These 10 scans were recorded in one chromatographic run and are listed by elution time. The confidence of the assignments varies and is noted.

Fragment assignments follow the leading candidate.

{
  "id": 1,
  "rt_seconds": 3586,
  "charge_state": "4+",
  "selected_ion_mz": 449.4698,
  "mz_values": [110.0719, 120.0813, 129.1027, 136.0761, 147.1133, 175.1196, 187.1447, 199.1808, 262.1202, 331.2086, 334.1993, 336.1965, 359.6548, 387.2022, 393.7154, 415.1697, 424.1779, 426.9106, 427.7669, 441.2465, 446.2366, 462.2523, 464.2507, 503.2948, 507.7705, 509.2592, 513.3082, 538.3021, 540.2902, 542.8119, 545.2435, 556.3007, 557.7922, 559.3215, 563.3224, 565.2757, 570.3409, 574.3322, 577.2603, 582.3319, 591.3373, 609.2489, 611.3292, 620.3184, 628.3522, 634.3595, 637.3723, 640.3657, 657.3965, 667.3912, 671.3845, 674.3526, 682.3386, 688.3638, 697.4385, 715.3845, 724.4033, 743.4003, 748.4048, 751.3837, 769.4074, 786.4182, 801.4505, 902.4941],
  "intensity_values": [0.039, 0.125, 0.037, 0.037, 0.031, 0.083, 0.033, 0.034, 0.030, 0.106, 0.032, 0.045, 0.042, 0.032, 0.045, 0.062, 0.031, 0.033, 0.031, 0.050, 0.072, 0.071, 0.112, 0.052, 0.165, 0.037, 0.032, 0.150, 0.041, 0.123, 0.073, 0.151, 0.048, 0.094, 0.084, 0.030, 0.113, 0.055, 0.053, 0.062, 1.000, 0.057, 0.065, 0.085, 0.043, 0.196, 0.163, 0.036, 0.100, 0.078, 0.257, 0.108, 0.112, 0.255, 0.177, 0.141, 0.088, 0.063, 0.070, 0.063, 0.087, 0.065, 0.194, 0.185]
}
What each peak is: 175.1196 y1 +R, 331.2086 y3 +GV, 446.2366 y4 +D, 559.3215 y5 +I, 688.3638 y6 +E, 801.4505 y7 +L, 902.4941 y8 +T, 545.2435 b11-H2O²⁺, 110.0719 immonium H, 120.0813 immonium F
ID: FN(+0.98)GGHNAGHTLEIDGVR
Probability correct: 50%
Alternatives: FNGGHN(+0.98)AGHTLEIDGVR - 40%

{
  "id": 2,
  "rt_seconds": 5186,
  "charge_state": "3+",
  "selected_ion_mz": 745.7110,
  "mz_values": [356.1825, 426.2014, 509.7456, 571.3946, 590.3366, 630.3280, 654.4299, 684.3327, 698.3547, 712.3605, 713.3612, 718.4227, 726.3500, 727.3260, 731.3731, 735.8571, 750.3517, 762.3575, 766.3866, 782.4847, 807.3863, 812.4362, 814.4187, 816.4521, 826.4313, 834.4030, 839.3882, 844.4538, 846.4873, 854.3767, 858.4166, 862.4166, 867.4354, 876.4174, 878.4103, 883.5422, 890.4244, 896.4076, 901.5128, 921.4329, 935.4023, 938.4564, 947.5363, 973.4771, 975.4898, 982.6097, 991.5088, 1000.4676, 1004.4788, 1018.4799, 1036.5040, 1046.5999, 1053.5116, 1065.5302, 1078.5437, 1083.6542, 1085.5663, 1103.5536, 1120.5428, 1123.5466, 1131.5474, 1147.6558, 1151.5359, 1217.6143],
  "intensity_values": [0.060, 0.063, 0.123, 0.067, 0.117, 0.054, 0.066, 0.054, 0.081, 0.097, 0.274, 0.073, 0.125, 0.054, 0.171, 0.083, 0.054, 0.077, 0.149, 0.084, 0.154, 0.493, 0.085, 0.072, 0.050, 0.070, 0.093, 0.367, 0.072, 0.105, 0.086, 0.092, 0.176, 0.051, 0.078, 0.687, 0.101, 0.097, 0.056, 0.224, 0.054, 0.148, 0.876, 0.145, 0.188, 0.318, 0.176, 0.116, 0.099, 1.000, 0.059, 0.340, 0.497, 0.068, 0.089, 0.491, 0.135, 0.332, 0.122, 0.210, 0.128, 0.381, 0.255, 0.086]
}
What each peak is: 750.3517 y7, 807.3863 y8 +G, 921.4329 y9 +N, 1018.4799 y10 +P, 509.7456 y10²⁺, 1131.5474 y11 +L, 1053.5116 y19²⁺, 713.3612 b6, 812.4362 b7 +V, 975.4898 b8 +Y, 1103.5536 b9 +Q, 1000.4676 y10-H2O, 1085.5663 b9-H2O, 834.4030 b15-H2O²⁺
ID: KPMNELVYQLPNGNSTETAK with an M+1 precursor
Probability correct: 90%

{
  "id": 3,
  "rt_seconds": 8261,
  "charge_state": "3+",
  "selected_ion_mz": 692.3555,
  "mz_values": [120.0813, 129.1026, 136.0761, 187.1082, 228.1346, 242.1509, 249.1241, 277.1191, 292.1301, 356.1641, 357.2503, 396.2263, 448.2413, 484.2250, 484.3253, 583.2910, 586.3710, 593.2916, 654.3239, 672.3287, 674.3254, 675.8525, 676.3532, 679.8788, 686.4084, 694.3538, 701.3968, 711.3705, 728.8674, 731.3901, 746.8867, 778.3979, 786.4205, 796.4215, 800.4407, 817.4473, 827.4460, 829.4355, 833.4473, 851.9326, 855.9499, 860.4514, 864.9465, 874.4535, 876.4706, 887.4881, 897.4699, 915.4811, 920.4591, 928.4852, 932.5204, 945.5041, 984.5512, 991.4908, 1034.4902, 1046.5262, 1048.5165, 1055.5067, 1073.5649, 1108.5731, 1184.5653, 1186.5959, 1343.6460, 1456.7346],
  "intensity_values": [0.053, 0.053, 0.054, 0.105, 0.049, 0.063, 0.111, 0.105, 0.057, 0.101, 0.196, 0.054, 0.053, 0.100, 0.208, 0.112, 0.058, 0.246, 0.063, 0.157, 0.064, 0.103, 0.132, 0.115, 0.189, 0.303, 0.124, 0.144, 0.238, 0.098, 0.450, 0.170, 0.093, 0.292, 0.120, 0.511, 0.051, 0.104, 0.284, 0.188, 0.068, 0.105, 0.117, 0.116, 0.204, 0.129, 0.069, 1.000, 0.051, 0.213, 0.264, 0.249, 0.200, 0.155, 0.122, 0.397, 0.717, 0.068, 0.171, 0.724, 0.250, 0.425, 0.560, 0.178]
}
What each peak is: 448.2413 y4, 676.3532 y6 +EV, 915.4811 y9 +PAA, 675.8525 y13²⁺, 711.3705 y14²⁺ +A, 746.8867 y15²⁺ +A, 796.4215 y16²⁺ +V, 860.4514 y17²⁺ +Q, 356.1641 b3 +C(+39.99)VI, 484.2250 b4 +Q, 583.2910 b5 +V, 654.3239 b6 +A, 129.1026 y1-H2O, 897.4699 y9-H2O, 851.9326 y17-NH3²⁺, 242.1509 internal-VAA, 292.1301 internal-AYG, 136.0761 immonium Y
ID: C(+39.99)VIQVAAYGSKPAAEVATEK
Probability correct: 40%

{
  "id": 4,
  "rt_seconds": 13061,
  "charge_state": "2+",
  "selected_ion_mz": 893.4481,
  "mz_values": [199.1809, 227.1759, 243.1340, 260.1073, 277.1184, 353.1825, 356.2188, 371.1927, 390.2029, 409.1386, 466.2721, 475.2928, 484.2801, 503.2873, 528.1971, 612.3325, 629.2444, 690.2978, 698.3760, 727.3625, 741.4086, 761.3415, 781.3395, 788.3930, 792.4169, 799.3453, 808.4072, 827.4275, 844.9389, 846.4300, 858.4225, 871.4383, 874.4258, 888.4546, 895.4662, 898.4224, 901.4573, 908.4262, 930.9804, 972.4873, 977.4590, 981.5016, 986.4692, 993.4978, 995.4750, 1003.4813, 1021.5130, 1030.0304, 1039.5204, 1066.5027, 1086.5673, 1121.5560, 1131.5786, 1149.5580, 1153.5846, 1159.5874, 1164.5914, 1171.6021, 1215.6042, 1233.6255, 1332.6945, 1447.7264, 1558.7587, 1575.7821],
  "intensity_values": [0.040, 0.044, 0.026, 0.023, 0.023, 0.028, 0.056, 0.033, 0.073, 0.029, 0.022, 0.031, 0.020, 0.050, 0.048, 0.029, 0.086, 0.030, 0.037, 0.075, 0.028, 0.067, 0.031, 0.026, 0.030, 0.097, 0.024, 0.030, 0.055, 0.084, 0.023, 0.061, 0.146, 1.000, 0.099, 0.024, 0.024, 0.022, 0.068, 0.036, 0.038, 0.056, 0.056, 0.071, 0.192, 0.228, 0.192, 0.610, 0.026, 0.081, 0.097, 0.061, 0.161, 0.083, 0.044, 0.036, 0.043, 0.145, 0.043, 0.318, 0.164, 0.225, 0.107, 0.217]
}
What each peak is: none made
ID: unassigned

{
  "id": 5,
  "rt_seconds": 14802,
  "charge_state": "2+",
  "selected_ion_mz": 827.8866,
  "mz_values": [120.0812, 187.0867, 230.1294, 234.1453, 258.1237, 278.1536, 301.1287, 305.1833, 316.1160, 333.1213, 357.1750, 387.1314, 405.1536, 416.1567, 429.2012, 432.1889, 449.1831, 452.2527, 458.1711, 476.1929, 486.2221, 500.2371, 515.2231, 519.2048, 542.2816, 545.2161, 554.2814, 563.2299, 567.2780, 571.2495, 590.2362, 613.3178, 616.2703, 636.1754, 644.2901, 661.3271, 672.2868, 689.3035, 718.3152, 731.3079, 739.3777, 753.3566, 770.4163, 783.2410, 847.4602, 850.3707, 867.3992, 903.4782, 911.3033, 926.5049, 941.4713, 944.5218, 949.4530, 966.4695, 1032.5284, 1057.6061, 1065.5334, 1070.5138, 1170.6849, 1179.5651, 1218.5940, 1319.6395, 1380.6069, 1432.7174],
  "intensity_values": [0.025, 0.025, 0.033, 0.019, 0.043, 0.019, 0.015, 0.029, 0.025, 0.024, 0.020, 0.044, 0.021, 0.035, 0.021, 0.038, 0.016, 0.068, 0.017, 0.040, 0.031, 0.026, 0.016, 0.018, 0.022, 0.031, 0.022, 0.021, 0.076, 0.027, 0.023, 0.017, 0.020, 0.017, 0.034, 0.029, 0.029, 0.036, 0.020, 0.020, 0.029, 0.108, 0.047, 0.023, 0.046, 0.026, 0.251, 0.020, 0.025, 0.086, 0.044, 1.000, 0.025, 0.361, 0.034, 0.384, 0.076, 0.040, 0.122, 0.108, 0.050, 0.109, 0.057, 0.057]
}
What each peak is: 234.1453 y2 +SK, 305.1833 y3 +A, 452.2527 y4 +F, 567.2780 y5 +D, 753.3566 y6 +W, 867.3992 y7 +N, 966.4695 y8 +V, 1065.5334 y9 +V, 258.1237 b2 +AW, 476.1929 b3 +W(+31.99), 590.2362 b4 +N, 689.3035 b5 +V, 850.3707 y7-NH3, 230.1294 a2, 416.1567 internal-NWD, 432.1889 internal-W(+31.99)NV, 449.1831 internal-WDF, 515.2231 internal-VNWD, 120.0812 immonium F
ID: AWW(+31.99)NVVNWDFASK
Probability correct: 90%

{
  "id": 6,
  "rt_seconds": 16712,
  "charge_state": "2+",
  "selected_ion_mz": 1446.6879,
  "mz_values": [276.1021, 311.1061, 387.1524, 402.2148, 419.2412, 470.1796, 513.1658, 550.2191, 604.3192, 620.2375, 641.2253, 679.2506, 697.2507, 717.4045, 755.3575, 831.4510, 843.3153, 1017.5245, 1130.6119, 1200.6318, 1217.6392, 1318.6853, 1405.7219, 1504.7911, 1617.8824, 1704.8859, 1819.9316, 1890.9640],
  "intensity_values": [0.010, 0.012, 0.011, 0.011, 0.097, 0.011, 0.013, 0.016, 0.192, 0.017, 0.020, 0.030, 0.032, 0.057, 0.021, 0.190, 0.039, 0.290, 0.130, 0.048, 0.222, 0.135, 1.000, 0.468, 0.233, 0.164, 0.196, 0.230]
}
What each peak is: 419.2412 y3 +PFR, 604.3192 y5 +GQ, 717.4045 y6 +I, 831.4510 y7 +N, 1017.5245 y8 +W, 1130.6119 y9 +L, 1217.6392 y10 +S, 1318.6853 y11 +T, 1405.7219 y12 +S, 1504.7911 y13 +V, 1617.8824 y14 +L, 1704.8859 y15 +S, 1819.9316 y16 +D, 1890.9640 y17 +A, 843.3153 b7, 402.2148 y3-NH3, 1200.6318 y10-NH3, 387.1524 b4-H2O, 550.2191 b5-H2O, 697.2507 b6-H2O, 276.1021 internal-M(+15.99)Q, 311.1061 internal-YM(+15.99), 513.1658 internal-SDYM(+15.99)
ID: TTSDYM(+15.99)QSAADSLVSTSLWNIGQPFR with an M+1 precursor
Probability correct: 99%

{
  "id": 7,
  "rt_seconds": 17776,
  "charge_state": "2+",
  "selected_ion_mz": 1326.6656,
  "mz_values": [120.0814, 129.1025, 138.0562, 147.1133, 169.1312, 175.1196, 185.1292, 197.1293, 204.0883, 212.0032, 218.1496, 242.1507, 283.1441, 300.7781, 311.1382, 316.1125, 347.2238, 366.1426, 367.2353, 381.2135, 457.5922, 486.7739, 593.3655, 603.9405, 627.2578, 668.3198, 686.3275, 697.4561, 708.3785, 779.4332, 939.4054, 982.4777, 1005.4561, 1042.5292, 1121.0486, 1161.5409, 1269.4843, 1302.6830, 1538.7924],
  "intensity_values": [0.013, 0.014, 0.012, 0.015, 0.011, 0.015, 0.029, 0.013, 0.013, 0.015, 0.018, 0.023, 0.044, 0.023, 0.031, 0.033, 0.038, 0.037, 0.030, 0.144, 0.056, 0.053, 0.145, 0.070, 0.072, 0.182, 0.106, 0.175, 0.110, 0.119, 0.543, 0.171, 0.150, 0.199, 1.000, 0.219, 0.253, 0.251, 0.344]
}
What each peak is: 147.1133 y1 +K, 218.1496 y2 +A, 381.2135 y3 +Y, 593.3655 y5 +LV, 779.4332 y7 +AD, 1538.7924 y13, 185.1292 b2 +IA, 686.3275 b7, 129.1025 y1-H2O, 668.3198 b7-H2O, 316.1125 internal-EGE
ID: IAVEGESLENAEELQM(+15.99)LADLVYAK with an M+1 precursor
Probability correct: 90%

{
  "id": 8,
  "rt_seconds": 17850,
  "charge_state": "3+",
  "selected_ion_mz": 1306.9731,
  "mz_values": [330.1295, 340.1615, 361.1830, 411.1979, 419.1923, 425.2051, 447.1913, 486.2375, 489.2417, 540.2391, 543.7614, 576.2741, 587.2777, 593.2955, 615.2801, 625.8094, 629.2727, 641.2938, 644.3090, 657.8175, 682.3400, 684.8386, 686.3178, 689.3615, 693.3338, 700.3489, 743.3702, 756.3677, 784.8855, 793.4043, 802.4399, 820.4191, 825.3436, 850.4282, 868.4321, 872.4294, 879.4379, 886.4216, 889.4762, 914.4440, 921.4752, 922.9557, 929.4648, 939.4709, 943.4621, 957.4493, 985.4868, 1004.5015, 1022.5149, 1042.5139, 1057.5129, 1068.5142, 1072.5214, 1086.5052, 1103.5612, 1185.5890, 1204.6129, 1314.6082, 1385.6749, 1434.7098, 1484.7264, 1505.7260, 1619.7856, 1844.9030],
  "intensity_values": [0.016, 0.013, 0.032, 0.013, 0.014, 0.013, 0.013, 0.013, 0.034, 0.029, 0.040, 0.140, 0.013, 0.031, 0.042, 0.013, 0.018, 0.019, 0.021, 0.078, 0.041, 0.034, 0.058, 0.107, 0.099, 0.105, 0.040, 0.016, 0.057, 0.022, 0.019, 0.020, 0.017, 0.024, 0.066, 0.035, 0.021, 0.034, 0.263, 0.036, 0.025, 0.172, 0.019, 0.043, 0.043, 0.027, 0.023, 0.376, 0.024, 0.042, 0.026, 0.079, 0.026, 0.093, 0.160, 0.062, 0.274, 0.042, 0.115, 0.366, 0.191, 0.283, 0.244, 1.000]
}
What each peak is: 361.1830 y3 +GER, 489.2417 y4 +Q, 576.2741 y5 +S, 689.3615 y6 +L, 802.4399 y7 +L, 889.4762 y8 +S, 1004.5015 y9 +D, 1103.5612 y10 +V, 1204.6129 y11 +T, 1434.7098 y13 +ET, 1505.7260 y14 +A, 1619.7856 y15 +N, 1844.9030 y17 +PQ, 922.9557 y17²⁺, 330.1295 b3 +EEA, 700.3489 b6 +LKE, 868.4321 b8 +PA, 939.4709 b9 +A, 1086.5052 b10 +M(+15.99), 543.7614 b10²⁺, 1185.5890 b11 +V, 593.2955 b11²⁺, 1314.6082 b12 +E, 657.8175 b12²⁺, 1385.6749 b13 +A, 693.3338 b13²⁺, 1484.7264 b14 +V, 914.4440 y17-NH3²⁺, 425.2051 b4-H2O, 682.3400 b6-H2O, 850.4282 b8-H2O, 921.4752 b9-H2O, 1022.5149 b10-CH4SO, 1068.5142 b10-H2O, 340.1615 internal-PQN, 411.1979 internal-PQNA, 447.1913 internal-AM(+15.99)VE, 486.2375 internal-PAAM(+15.99)V, 540.2391 internal-PQNAE, 615.2801 internal-PAAM(+15.99)VE
ID: EEALKEPAAM(+15.99)VEAVMATVWPQNAETTVDSLLSQGER with an M+2 precursor
Probability correct: 99%

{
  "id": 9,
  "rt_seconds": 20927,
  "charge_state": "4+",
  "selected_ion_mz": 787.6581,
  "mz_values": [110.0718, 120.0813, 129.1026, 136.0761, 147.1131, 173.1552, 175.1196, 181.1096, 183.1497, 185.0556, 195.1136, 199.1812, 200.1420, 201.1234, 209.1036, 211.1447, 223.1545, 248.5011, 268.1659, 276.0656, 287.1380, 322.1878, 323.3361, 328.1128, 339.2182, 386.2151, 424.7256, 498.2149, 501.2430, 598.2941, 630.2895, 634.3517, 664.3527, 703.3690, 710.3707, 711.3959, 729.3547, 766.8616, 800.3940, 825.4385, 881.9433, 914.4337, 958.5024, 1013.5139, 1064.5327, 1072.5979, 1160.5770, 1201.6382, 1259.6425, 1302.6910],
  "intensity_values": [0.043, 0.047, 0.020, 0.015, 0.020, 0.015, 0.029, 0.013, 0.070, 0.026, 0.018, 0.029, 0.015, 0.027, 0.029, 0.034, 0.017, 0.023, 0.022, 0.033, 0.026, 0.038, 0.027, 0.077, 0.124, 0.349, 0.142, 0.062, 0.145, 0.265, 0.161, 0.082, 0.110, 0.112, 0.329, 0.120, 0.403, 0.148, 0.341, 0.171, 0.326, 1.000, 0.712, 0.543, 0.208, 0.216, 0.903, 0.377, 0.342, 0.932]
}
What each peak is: 175.1196 y1 +R, 386.2151 y4 +GGP, 501.2430 y5 +N(+0.98), 630.2895 y6 +E, 729.3547 y7 +V, 800.3940 y8 +A, 914.4337 y9 +N, 1013.5139 y10 +V, 1160.5770 y11 +F, 1259.6425 y12 +V, 209.1036 b2 +HA, 598.2941 b5 +FEI, 424.7256 b7²⁺ +IH, 1201.6382 b21-NH3²⁺, 181.1096 a2, 183.1497 internal-PI-CO, 211.1447 internal-PI, 110.0718 immonium H, 120.0813 immonium F
ID: HAFEIIHLMTDKNPIQVFVNAVEN(+0.98)GGPR
Probability correct: 98%

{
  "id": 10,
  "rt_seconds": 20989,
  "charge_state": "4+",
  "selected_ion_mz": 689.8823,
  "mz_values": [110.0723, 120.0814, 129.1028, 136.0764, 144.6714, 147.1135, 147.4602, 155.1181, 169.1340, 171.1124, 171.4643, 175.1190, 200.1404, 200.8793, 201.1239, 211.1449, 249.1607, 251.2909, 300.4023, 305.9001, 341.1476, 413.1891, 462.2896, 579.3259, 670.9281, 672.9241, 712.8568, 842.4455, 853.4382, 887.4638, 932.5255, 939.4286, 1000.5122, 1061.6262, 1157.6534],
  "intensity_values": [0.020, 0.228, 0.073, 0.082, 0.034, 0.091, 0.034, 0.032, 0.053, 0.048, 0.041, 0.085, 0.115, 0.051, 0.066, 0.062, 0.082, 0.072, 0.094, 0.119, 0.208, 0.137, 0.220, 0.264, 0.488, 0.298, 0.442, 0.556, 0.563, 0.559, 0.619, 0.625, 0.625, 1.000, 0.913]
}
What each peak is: 147.1135 y1 +K, 462.2896 y4 +LTT, 932.5255 y8, 1157.6534 y10 +PQ, 579.3259 y10²⁺, 1061.6262 b10, 129.1028 y1-H2O, 341.1476 internal-PQD, 120.0814 immonium F
ID: KLPPDVQVALFSATMPQDILELTTK with an M+1 precursor
Probability correct: 60%

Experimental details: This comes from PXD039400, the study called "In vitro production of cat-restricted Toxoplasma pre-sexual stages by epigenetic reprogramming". Species listed for the study: Homo sapiens and Toxoplasma gondii RH. Infected human fibroblasts were lysed in cell lysis buffer. Proteins were stacked on a NuPAGE gel and digested in-gel with trypsin. NanoLC-MS/MS used a 200 cm µPAC column, a 360-min gradient and a Q Exactive HF. Conditions of this sample: strain: RH AP2XII-1 mAID / AP2XI-2 mAID; material: infected human foreskin fibroblast cells; genotype: AP2XII-1 and AP2XI-2 conditional double knockdown (auxin-inducible degron); treatment: indole-3-acetic acid (AP2 depletion); time: 48 h; medium: DMEM with 10% fetal bovine serum. The digestion used trypsin. For these measurements the instrument was Q Exactive HF.